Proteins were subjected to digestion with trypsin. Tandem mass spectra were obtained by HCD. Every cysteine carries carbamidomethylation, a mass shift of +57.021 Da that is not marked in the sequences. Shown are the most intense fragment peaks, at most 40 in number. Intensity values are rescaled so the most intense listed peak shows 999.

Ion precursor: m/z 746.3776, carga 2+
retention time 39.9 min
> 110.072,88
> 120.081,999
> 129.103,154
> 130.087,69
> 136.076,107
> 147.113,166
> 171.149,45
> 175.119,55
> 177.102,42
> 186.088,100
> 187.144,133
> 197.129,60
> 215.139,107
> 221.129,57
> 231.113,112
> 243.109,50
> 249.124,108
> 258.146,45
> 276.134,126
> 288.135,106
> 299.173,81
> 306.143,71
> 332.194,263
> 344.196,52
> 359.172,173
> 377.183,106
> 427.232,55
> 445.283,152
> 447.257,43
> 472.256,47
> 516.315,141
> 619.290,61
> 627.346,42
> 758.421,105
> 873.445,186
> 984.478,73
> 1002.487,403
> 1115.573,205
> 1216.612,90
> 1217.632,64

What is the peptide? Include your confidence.
AGFTLEDNQALGQK
Posterior probability: 99%
Alternative assignments: none found

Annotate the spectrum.
120.081 [imm F]; 1002.487 [y9]; 332.194 [y3]; 1115.573 [y10]; 873.445 [y8]; 359.172 [b4-H2O]; 147.113 [y1]; 129.103 [y1-H2O]; 445.283 [y4]; 516.315 [y5]; 187.144 [internal TL-CO]; 276.134 [b3]; 231.113 [internal FT-H2O]; 249.124 [internal FT]; 215.139 [internal TL]; 288.135 [internal GFT-H2O]; 377.183 [b4]; 758.421 [y7]; 186.088 [internal GQ]; 1216.612 [y11]; 299.173 [internal LGQ]; 984.478 [y9-H2O]; 306.143 [internal GFT]; 130.087 [y1-NH3]; 197.129 [internal TL-H2O]; 221.129 [internal FT-CO]; 427.232 [internal NQAL]; 243.109 [internal NQ]; 472.256 [b5-H2O]; 258.146 [y2-NH3]; 627.346 [y6-NH3]

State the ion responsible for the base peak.
The m/z 120.081 peak is imm F, meaning the immonium ion of phenylalanine.